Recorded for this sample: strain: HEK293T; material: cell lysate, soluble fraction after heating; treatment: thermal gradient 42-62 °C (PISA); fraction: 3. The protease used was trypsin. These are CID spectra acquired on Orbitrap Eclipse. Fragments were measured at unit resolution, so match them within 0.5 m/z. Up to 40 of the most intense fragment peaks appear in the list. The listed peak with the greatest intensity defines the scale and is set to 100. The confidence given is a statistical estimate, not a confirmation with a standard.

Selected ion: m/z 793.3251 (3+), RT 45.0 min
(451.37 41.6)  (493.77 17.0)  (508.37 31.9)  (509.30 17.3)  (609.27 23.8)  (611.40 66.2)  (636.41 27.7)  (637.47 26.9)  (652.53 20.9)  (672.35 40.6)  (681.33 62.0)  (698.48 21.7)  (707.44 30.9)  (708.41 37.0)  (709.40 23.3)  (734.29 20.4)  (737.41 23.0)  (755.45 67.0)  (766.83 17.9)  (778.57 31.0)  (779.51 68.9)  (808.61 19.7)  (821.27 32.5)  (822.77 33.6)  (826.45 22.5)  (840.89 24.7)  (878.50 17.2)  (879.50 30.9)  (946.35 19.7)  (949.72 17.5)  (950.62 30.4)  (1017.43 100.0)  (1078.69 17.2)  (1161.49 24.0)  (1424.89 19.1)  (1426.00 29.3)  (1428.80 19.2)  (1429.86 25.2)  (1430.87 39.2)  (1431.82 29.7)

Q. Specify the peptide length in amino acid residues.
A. Length: 19 residues.

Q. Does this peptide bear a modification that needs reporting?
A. Yes: carbamidomethylation on C4, carbamidomethylation on C6, carbamidomethylation on C12, carbamidomethylation on C14, carbamidomethylation on C18 and a TMTpro tag on K19.

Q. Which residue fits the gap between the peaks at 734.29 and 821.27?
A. Gap: 86.98 | Match: serine (S) | Residue mass: 87.03

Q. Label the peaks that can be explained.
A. b9 = 1017.43; y12^2 = 779.51; y4 = 755.45; y2 = 611.40; y10^2 = 681.33; y1 = 451.37; y13^2 = 822.77; b7 = 821.27; b16^2 = 840.89; b11 = 1161.49; y8^2 = 609.27; y4-18 = 737.41; y5 = 826.45; y3 = 698.48; b12-18^2 or y9^2 = 652.53; b6 = 734.29; y15^2 = 946.35; y6^2 = 493.77

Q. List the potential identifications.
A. DPNC(cam)SC(cam)SPVGSC(cam)AC(cam)AGSC(cam)K(tmtpro)
How sure: 99%
Lower-ranked matches: nothing close

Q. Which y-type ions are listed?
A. y1, y2, y3, y4, y5, y6, y8, y10, y12, y13 and y15.

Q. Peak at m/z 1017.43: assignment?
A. You are looking at b9 at m/z 1017.43, which corresponds to the first 9 residues (DPNCSCSPV), charge 1+.

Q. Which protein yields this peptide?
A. Metallothionein-1X (MT1X, P80297), residues 2 to 20.

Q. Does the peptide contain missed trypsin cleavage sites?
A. Count: 0.